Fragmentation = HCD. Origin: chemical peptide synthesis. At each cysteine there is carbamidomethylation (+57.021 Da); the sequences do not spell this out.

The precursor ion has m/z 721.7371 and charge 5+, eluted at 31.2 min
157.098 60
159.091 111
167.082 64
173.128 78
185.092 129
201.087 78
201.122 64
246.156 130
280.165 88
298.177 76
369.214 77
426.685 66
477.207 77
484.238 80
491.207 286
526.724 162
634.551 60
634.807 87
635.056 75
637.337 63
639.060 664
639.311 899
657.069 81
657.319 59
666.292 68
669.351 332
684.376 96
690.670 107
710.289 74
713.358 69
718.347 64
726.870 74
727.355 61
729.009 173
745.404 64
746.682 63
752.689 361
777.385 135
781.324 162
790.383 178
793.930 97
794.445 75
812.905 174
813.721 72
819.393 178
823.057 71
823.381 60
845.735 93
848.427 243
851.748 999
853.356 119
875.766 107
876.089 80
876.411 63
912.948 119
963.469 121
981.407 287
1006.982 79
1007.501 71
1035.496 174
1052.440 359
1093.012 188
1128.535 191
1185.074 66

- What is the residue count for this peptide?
  33 residues.

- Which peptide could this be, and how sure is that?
  WQHEEAAEAPSLADGSTEAATDHRNEELLAEAR - almost certain

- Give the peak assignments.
  157.098 = internal-PS-CO; 159.091 = immonium W; 167.082 = internal-PS-H2O; 173.128 = internal-SL-CO; 185.092 = internal-PS; 201.087 = internal-EA; 201.122 = internal-SL; 246.156 = y2+; 280.165 = y5++; 298.177 = internal-PSL; 369.214 = internal-APSL; 426.685 = b7++; 484.238 = internal-PSLAD; 491.207 = b8++; 526.724 = b9++; 669.351 = y11++; 690.670 = y19+++; 710.289 = b5+; 718.347 = y12-NH3++; 726.870 = y12++; 729.009 = y20+++; 752.689 = y21+++; 777.385 = y13++; 781.324 = b6+; 790.383 = y22+++; 812.905 = y14++; 819.393 = y23+++; 848.427 = y15++; 851.748 = y24+++; 912.948 = y16++; 963.469 = y17++; 981.407 = b8+; 1006.982 = y18++; 1035.496 = y19++; 1052.440 = b9+; 1093.012 = y20++; 1128.535 = y21++; 1185.074 = y22++